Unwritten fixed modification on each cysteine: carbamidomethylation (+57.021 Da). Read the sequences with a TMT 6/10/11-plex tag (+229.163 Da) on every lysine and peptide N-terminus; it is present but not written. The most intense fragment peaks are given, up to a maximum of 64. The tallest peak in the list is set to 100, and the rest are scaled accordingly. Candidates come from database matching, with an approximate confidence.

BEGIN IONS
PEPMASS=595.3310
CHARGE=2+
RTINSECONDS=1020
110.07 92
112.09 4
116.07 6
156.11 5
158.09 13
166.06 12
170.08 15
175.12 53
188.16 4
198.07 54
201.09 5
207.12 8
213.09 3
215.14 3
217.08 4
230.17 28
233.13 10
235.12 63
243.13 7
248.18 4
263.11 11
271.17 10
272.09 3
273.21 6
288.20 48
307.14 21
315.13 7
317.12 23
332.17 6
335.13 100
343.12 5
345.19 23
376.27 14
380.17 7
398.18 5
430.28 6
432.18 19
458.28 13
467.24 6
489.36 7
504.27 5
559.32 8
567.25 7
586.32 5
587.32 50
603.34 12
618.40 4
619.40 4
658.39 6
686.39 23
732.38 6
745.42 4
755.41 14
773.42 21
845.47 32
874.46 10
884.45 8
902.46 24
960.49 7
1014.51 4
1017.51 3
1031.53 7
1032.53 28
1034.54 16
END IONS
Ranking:
- DLEVSEIR - 99%
Modified residues: only the fixed ones
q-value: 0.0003
Order not shown by the fragments: none
Peak identities: 175.12 y1 | 288.20 y2 | 504.27 y4 | 603.34 y5 | 732.38 y6 | 845.47 y7 | 345.19 b1 | 458.28 b2 | 587.32 b3 | 686.39 b4 | 773.42 b5 | 902.46 b6 | 158.09 y1-NH3 | 271.17 y2-NH3 | 755.41 b5-H2O | 884.45 b6-H2O | 430.28 a2 | 559.32 a3 | 658.39 a4 | 745.42 a5 | 874.46 a6 | 586.32 precursor-H2O²⁺ | 112.09 Imm-R-NH3 | 230.17 whole tag

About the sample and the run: Protease for the digest: trypsin. Which fragmentation method? HCD.